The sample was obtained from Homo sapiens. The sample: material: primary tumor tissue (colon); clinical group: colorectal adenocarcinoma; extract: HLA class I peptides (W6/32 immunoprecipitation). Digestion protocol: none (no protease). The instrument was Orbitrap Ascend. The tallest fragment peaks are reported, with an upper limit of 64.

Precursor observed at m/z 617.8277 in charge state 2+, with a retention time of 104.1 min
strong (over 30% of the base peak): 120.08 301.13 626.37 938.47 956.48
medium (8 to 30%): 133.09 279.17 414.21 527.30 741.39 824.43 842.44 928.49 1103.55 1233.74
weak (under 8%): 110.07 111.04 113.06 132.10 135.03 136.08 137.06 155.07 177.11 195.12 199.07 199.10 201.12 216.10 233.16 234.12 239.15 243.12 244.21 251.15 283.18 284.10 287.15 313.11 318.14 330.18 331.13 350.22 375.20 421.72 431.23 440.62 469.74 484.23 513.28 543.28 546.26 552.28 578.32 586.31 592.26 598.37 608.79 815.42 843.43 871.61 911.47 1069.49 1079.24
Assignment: YHILVDTNFI (prob. 99%)
Calculated mass: 1233.6394 Da | Error: +1.2 ppm | Bonds covered: 8 of 9 | Precursor neutral mass: 1233.641 Da
Ions assigned:
- imm(H), 110.07
- imm(F), 120.08
- y1+, 132.10
- imm(Y), 136.08
- internal TN, 216.10
- internal HI, 251.15
- y2+, 279.17
- b2+, 301.13
- internal DTN-H2O, 313.11
- internal DTN, 331.13
- y3-H2O+, 375.20
- b3+, 414.21
- b7++, 421.72
- b8-H2O++, 469.74
- b4+, 527.30
- b9-H2O++, 543.28
- b9++, 552.28
- y5-NH3+, 592.26
- a5+, 598.37
- b5+, 626.37
- b6+, 741.39
- b7-H2O+, 824.43
- b7+, 842.44
- a8+, 928.49
- b8-H2O+, 938.47
- b8+, 956.48
- b9+, 1103.55